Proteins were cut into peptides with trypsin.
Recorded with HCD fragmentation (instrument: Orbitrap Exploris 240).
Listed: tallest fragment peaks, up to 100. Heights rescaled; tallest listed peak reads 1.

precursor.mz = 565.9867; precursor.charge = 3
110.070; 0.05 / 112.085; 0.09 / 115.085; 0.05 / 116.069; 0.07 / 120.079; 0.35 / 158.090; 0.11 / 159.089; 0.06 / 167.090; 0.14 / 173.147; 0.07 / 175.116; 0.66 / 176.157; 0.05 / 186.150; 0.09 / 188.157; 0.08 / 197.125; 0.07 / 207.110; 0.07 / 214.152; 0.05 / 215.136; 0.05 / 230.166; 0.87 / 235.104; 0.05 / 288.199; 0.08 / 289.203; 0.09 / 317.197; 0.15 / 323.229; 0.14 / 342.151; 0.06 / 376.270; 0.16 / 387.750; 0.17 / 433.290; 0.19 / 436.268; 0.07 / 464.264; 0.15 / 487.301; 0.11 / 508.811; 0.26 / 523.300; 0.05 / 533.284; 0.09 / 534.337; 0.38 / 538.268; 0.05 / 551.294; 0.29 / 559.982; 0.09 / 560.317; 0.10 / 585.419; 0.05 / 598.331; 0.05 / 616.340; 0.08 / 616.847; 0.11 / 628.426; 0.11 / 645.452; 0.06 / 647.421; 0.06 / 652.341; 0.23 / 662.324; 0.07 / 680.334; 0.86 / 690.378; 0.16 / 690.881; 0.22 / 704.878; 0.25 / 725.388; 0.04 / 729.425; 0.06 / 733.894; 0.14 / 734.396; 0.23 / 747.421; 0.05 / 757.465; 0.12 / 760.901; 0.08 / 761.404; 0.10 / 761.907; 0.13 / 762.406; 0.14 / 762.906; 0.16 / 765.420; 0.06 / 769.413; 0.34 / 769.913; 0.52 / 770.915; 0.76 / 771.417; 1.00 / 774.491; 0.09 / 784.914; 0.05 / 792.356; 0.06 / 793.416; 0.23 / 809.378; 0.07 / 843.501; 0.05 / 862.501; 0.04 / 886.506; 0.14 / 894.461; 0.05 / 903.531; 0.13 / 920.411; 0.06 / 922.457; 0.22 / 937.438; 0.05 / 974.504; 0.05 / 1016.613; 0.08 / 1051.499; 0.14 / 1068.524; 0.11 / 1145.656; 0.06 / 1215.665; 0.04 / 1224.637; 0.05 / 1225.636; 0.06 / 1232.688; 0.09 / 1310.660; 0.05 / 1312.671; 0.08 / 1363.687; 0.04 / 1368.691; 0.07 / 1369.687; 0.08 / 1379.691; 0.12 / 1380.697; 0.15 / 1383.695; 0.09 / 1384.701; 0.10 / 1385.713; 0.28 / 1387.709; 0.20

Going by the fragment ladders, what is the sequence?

Since the precursor at m/z 565.9867 has charge 3+, its neutral mass is 1694.938 Da.

Series: y; read from: C-terminus; start: water plus a proton (19.018):
y1 175.116: +156.098 = R
y2 288.199: +113.083 = L/I
y3 645.452: +357.253 = K(+229.16)
y4 774.491: +129.039 = E
y5 903.531: +129.040 = E
y6 1016.613: +113.082 = L/I
y7 1145.656: +129.043 = E
y8 1232.688: +87.032 = S
From the final y ion to the full peptide (MH+): 463.26 = a gap (could be A + Y, or F + S, or H + P, after taking off the terminal +229.16, in either order)

Start at 1.007 (a proton) and follow the b series from the N-terminus:
b1 317.197: +316.190 = S with the terminal +229.16
b2 464.264: +147.067 = F
b3 551.294: +87.030 = S
b4 680.334: +129.040 = E
b5 793.416: +113.082 = L/I
b6 922.457: +129.041 = E
b7 1051.499: +129.042 = E
From the final b ion to the full peptide (MH+, water subtracted): 626.44 = a gap, left open

The matched peptide is [TMT6plex]-SFSELEEK[TMT6plex]IR, calculated mass 1694.961 Da. Telling L from I takes more than these masses.

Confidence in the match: 0.99
Fragment assignments: 112.085 Imm-R-NH3 | 120.079 Imm-F | 158.090 y1-NH3 | 175.116 y1 | 230.166 whole tag | 288.199 y2 | 289.203 a1 | 317.197 b1 | 323.229 y3 2+ | 387.750 y4 2+ | 436.268 a2 | 464.264 b2 | 508.811 y6 2+ | 523.300 a3 | 533.284 b3-H2O | 551.294 b3 | 559.982 precursor-H2O 3+ | 560.317 precursor-H2O 3+ 13C | 598.331 internal-EEK[TMT6plex]-H2O | 616.340 internal-EEK[TMT6plex] | 616.847 y8 2+ | 628.426 y3-NH3 | 645.452 y3 | 652.341 a4 | 662.324 b4-H2O | 680.334 b4 | 690.378 y9 2+ | 690.881 y9 2+ 13C | 704.878 b8 2+ | 729.425 internal-LEEK[TMT6plex] | 757.465 y4-NH3 | 765.420 a5 | 774.491 y4 | 793.416 b5 | 886.506 y5-NH3 | 894.461 a6 | 903.531 y5 | 922.457 b6 | 1016.613 y6 | 1051.499 b7 | 1145.656 y7 | 1215.665 y8-NH3 | 1232.688 y8